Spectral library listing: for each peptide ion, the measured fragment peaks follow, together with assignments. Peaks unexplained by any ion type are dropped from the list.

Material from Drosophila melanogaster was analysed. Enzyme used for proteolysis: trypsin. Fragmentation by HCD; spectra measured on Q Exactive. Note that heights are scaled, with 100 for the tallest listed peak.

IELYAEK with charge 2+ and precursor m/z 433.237
> m/z 102.055 intensité 22 "Imm-E"
> m/z 129.102 intensité 50 "y(1)-H2O"
> m/z 130.086 intensité 26 "y(1)-NH3"
> m/z 136.075 intensité 65 "Imm-Y"
> m/z 147.113 intensité 47 "y(1)"
> m/z 173.092 intensité 5 "internal-AE-CO"
> m/z 201.087 intensité 11 "internal-AE"
> m/z 207.112 intensité 7 "internal-YA-CO"
> m/z 215.139 intensité 100 "a(2)"
> m/z 225.122 intensité 3 "b(2)-H2O"
> m/z 235.105 intensité 16 "internal-YA"
> m/z 243.133 intensité 66 "b(2)"
> m/z 249.159 intensité 26 "internal-LY-CO"
> m/z 258.144 intensité 37 "y(2)-H2O"
> m/z 276.155 intensité 34 "y(2)"
> m/z 277.155 intensité 34 "internal-LY"
> m/z 347.192 intensité 67 "y(3)"
> m/z 364.149 intensité 13 "internal-YAE"
> m/z 388.185 intensité 16 "internal-ELY-H2O"
> m/z 406.196 intensité 14 "internal-ELY"
> m/z 477.234 intensité 10 "internal-ELYA"
> m/z 510.255 intensité 45 "y(4)"
> m/z 623.339 intensité 59 "y(5)"
> m/z 734.370 intensité 14 "y(6)-H2O"
> m/z 752.381 intensité 42 "y(6)"
Certainty: 0.99

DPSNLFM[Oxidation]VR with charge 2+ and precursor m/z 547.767
> m/z 120.081 intensité 100 "Imm-F"
> m/z 175.119 intensité 31 "y(1)"
> m/z 185.092 intensité 39 "a(2)"
> m/z 213.087 intensité 17 "b(2)"
> m/z 274.187 intensité 6 "y(2)"
> m/z 282.108 intensité 10 "b(3)-H2O"
> m/z 300.118 intensité 9 "b(3)"
> m/z 357.223 intensité 6 "y(3)-CH4SO"
> m/z 421.223 intensité 13 "y(3)"
> m/z 504.292 intensité 24 "y(4)-CH4SO"
> m/z 568.291 intensité 26 "y(4)"
> m/z 617.376 intensité 10 "y(5)-CH4SO"
> m/z 681.375 intensité 10 "y(5)"
> m/z 731.419 intensité 19 "y(6)-CH4SO"
> m/z 795.411 intensité 12 "y(6)"
> m/z 818.452 intensité 24 "y(7)-CH4SO"
Certainty: 0.99

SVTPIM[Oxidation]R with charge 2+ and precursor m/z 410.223
> m/z 158.093 intensité 2 "y(1)-NH3"
> m/z 159.113 intensité 100 "a(2)"
> m/z 175.119 intensité 10 "y(1)"
> m/z 187.108 intensité 42 "b(2)"
> m/z 234.651 intensité 8 "y(4)-CH4SO 2+"
> m/z 258.158 intensité 2 "y(2)-CH4SO"
> m/z 266.650 intensité 29 "y(4) 2+"
> m/z 285.174 intensité 2 "y(5)-CH4SO 2+"
> m/z 288.156 intensité 6 "b(3)"
> m/z 317.174 intensité 5 "y(5) 2+"
> m/z 322.155 intensité 4 "y(2)"
> m/z 371.241 intensité 6 "y(3)-CH4SO"
> m/z 435.243 intensité 7 "y(3)"
> m/z 468.294 intensité 46 "y(4)-CH4SO"
> m/z 532.292 intensité 29 "y(4)"
> m/z 569.342 intensité 40 "y(5)-CH4SO"
> m/z 633.339 intensité 19 "y(5)"
Certainty: 0.98

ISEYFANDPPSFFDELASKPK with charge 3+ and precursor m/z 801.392
> m/z 102.055 intensité 23 "Imm-E"
> m/z 120.081 intensité 73 "Imm-F"
> m/z 129.102 intensité 54 "y(1)-H2O"
> m/z 130.087 intensité 9 "y(1)-NH3"
> m/z 136.076 intensité 65 "Imm-Y"
> m/z 147.113 intensité 16 "y(1)"
> m/z 159.076 intensité 6 "internal-AS"
> m/z 173.129 intensité 20 "a(2)"
> m/z 183.113 intensité 25 "b(2)-H2O"
> m/z 185.092 intensité 10 "internal-PS"
> m/z 186.087 intensité 8 "internal-AN"
> m/z 191.118 intensité 7 "internal-FA-CO"
> m/z 199.072 intensité 10 "internal-SE-H2O"
> m/z 201.123 intensité 29 "b(2)"
> m/z 213.087 intensité 6 "internal-DP"
> m/z 216.134 intensité 9 "internal-SK"
> m/z 217.082 intensité 18 "internal-SE"
> m/z 219.113 intensité 13 "internal-FA"
> m/z 226.155 intensité 11 "y(2)-H2O"
> m/z 230.077 intensité 6 "internal-ND"
> m/z 244.166 intensité 49 "y(2)"
> m/z 245.076 intensité 7 "internal-DE"
> m/z 265.118 intensité 12 "internal-EY-CO"
> m/z 282.145 intensité 8 "internal-PPS"
> m/z 283.144 intensité 18 "internal-YF-CO"
> m/z 293.113 intensité 9 "internal-EY"
> m/z 301.114 intensité 10 "internal-AND"
> m/z 311.139 intensité 17 "internal-YF"
> m/z 312.155 intensité 33 "b(3)-H2O"
> m/z 330.166 intensité 11 "b(3)"
> m/z 380.145 intensité 21 "internal-SEY"
> m/z 448.181 intensité 10 "internal-FAND"
> m/z 459.293 intensité 9 "y(4)"
> m/z 527.211 intensité 7 "internal-SEYF"
> m/z 530.333 intensité 11 "y(5)"
> m/z 643.415 intensité 6 "y(6)"
> m/z 683.356 intensité 12 "y(12) 2+"
> m/z 691.308 intensité 12 "internal-PPSFFD"
> m/z 722.877 intensité 8 "y(13)-H2O 2+"
> m/z 731.883 intensité 100 "y(13) 2+"
> m/z 772.464 intensité 7 "y(7)"
> m/z 887.487 intensité 10 "y(8)"
> m/z 1034.553 intensité 11 "y(9)"
> m/z 1268.659 intensité 7 "y(11)"
> m/z 1365.699 intensité 16 "y(12)"
> m/z 1462.757 intensité 19 "y(13)"
Certainty: 0.99